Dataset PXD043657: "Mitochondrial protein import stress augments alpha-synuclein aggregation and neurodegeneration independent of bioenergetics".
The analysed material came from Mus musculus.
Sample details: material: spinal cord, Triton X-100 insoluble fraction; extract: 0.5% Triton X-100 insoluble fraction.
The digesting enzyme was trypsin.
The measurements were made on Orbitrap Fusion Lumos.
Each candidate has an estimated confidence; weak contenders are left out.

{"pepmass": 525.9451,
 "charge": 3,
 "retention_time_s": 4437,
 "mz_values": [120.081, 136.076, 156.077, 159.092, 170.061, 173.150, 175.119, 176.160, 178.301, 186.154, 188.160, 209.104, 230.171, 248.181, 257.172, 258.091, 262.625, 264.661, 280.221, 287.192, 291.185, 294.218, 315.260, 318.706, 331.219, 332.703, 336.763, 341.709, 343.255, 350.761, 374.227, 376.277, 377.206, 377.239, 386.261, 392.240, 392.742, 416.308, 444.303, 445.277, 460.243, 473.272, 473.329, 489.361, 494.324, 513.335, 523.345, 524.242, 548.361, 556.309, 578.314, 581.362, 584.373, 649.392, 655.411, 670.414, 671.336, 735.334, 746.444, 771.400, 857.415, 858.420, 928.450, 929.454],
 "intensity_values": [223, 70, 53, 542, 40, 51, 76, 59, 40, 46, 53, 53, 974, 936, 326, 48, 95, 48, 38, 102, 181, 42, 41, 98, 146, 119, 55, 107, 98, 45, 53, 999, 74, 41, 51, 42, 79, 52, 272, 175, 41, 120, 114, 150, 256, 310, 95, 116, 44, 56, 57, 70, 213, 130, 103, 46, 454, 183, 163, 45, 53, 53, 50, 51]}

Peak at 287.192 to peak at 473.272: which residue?
A difference of 186.080 is observed; it matches tryptophan (W), residue mass 186.079.

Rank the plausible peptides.
(+229.16)-GWM(+15.99)DWAAHK(+229.16) - confident, 99%

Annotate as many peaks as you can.
immonium W = 159.092, tag ion = 230.171, y2++ = 257.172, b1 = 287.192, y1 = 376.277, a2 = 445.277, b2 = 473.272, y2 = 513.335, b3-CH4SO = 556.309, y3 = 584.373, y4 = 655.411, b4-CH4SO = 671.336, b4 = 735.334, b5-CH4SO = 857.415, b5-CH4SO iso1 = 858.420, b6-CH4SO = 928.450, b6-CH4SO iso1 = 929.454

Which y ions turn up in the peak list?
y1, y2, y3 and y4.